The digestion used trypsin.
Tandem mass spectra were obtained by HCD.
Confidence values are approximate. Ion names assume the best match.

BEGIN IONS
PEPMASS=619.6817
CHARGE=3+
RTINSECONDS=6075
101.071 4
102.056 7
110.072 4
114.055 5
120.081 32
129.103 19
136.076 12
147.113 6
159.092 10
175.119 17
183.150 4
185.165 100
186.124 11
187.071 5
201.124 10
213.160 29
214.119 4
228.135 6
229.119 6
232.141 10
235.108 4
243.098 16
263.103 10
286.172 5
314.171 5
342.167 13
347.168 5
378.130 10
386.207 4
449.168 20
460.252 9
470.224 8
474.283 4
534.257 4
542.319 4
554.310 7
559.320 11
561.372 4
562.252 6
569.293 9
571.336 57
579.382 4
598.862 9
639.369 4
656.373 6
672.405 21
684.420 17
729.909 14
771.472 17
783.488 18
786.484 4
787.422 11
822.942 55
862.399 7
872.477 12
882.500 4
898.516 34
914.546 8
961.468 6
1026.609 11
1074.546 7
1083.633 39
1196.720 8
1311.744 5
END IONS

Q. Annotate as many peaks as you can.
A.
175.119  y1
474.283  y3
571.336  y4
286.172  y4++
684.420  y5
783.488  y6
898.516  y7
1026.609  y8
1083.633  y9
542.319  y9++
1196.720  y10
598.862  y10++
1311.744  y11
656.373  y11++
729.909  y12++
787.422  y13++
822.942  y14++
872.477  y15++
213.160  b2
1074.546  b10
554.310  y4-NH3
185.165  a2
186.124  int. GK
187.071  int. AD
201.124  int. DL-CO
229.119  int. DL
235.108  int. DF-CO
263.103  int. DF
378.130  int. DFD
449.168  int. ADFD
120.081  Imm-F
159.092  Imm-W

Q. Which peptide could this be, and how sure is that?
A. LVADFDLGKDVLPWLR, probability 99%

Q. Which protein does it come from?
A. Gamma-secretase-activating protein (GSAP, A4D1B5), residues 5 to 20.

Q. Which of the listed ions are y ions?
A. y1, y3, y4, y5, y6, y7, y8, y9, y10, y11, y12, y13, y14 and y15.

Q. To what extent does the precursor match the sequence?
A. Calculation gives m/z 619.6805, hence an error of +2.0 ppm.

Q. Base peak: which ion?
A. It is a2 at m/z 185.165: the first 2 residues (LV), charge 1+, minus CO.